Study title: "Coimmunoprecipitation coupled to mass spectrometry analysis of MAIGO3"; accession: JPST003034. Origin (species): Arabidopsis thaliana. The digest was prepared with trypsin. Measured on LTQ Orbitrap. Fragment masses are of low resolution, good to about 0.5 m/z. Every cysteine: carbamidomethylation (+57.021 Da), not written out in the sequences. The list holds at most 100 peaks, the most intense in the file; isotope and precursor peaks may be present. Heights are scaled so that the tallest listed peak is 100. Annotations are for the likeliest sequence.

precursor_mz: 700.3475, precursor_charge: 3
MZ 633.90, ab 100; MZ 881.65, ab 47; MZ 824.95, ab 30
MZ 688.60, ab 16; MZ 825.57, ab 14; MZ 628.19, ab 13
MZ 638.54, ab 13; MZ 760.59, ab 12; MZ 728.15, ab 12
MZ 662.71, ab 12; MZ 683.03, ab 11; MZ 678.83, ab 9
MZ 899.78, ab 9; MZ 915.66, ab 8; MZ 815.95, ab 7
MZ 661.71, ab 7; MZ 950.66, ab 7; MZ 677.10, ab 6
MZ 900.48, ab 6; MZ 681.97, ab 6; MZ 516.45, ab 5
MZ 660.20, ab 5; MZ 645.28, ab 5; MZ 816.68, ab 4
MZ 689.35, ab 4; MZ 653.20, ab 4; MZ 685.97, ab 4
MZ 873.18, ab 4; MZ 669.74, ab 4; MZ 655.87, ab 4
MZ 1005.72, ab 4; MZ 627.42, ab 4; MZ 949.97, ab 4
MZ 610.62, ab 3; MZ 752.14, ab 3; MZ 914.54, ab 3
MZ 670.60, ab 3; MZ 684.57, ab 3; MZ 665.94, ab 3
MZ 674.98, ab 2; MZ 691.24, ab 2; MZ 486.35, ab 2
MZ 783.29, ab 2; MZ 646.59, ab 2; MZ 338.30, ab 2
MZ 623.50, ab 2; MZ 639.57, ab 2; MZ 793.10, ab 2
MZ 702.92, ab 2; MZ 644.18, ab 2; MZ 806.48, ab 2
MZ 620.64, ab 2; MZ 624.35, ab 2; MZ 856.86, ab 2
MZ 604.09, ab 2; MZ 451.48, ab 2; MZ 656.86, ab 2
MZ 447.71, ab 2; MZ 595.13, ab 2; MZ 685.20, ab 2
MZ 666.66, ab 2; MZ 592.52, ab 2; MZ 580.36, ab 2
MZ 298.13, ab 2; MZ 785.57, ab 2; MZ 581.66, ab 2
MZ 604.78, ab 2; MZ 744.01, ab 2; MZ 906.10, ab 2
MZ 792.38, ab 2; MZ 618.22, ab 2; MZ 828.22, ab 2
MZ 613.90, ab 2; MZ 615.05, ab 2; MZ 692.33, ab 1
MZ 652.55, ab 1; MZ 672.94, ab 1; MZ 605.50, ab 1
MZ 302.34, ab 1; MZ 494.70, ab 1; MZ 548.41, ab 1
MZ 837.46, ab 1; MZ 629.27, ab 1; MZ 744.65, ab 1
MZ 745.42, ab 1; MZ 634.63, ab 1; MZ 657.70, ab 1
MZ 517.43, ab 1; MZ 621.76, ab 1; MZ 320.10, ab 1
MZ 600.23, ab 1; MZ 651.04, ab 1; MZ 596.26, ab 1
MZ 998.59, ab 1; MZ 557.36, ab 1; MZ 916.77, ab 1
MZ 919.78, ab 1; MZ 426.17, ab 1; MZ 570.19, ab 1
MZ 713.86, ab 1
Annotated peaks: 645.28: y5, 638.54: y10^2, 702.92: y11^2 +E, 760.59: y12^2 +D, 824.95: y13^2 +E, 881.65: y14^2 +L, 949.97: y15^2 +H, 633.90: y15^3, 662.71: y16^3 +S, 338.30: b3 +LSH, 728.15: b12^2
Candidate peptides:
1. LSHLEDENRNFVEQVNR, 99%
PTMs: none
Error: +0.7 ppm
Residues the ladder does not order: N8-V12, E13-R17